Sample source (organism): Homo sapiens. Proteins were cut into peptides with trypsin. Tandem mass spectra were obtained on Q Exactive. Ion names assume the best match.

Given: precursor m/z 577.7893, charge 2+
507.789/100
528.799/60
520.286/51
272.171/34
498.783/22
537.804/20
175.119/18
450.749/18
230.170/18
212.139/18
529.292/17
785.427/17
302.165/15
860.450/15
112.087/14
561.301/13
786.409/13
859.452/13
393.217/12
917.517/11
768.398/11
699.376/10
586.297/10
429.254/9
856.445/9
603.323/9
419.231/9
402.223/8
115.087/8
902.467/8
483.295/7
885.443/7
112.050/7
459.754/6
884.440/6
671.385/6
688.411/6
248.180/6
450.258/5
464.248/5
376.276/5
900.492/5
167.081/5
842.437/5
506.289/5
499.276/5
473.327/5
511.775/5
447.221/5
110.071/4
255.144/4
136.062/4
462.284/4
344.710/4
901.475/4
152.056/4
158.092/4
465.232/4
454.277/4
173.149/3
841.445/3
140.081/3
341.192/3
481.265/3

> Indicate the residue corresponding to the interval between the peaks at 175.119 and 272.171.
The gap is 97.052, which matches proline (P), residue mass 97.053.

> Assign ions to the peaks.
| m/z | ion |
|---|---|
| 175.12 | y1 |
| 272.17 | y2 |
| 447.22 | b2 |
| 603.32 | b3 |
| 158.09 | y1-NH3 |
| 255.14 | y2-NH3 |
| 341.19 | y3-H3PO4 |
| 454.28 | y4-H3PO4 |
| 586.30 | b3-NH3 |
| 699.38 | b4-NH3 |
| 785.43 | b5-H3PO4 |
| 393.22 | b5-H3PO4²⁺ |
| 419.23 | a2 |
| 528.80 | precursor-H3PO4²⁺ |
| 112.09 | immonium R-NH3 |
| 230.17 | cleaved tag |

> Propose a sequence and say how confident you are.
[+229.1629]-GC[+57.0215]RLS[+79.9663]PR
Certainty: 0.99

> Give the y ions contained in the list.
y1 and y2.

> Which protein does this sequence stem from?
CTP synthase 1 (CTPS1, P17812), residues 558 to 564.

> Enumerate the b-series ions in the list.
b2 and b3.

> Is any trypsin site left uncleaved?
n = 1; after R3.